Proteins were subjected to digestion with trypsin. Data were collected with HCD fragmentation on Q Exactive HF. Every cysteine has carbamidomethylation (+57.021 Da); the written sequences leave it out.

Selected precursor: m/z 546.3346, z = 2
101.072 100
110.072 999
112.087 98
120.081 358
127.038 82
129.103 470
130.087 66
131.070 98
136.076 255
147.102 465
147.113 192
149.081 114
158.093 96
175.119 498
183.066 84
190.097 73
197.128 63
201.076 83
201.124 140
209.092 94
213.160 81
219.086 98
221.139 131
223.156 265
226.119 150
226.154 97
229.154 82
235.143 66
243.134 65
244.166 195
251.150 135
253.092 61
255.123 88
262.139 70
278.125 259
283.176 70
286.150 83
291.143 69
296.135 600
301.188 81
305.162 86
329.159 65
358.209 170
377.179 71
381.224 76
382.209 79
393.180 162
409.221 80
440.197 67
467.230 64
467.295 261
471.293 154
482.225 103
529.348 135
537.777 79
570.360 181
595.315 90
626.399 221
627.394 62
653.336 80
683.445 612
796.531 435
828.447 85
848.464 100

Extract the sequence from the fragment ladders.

The precursor appears at m/z 546.3346 with charge 2+; its neutral mass is 1090.655 Da.

y series read C-terminus first; origin at water plus a proton (19.018):
y1 147.113: +128.095 = K
y2 244.166: +97.053 = P
y3 301.188: +57.022 = G
y4 358.209: +57.021 = G
y5 471.293: +113.084 = L/I
y6 570.360: +99.067 = V
y7 683.445: +113.085 = L/I
y8 796.531: +113.086 = L/I
End of the y ladder to MH+: 295.13 = an unread stretch

From a start of one proton (1.007), the b ions read from the N-terminal end:
b 296.135: +295.128 = an unread stretch
b 409.221: +113.086 = L/I

Result: <gap 295.128>LLVLGGPK, incomplete where a mass is shown. L stands for leucine or isoleucine, which have the same mass.

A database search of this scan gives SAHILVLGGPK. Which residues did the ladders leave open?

295.128 Da is SAH, whose residues add up to 295.128.
The peptide's calculated mass is 1090.650 Da.

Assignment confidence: 99%
Marked peaks: imm H = 110.072, y7 = 683.445, b3 = 296.135, y1-18 = 129.103, y8 = 796.531, int(HI-28) = 223.156, y9(2+) = 467.295, b3-18 = 278.125, y2 = 244.166, y1 = 147.113, y6 = 570.360, y4 = 358.209, y5 = 471.293, int(HI) = 251.150, y2-18 = 226.154, int(LV) = 213.160, y3 = 301.188, b4 = 409.221, a4 = 381.224, y3-18 = 283.176, y1-17 = 130.087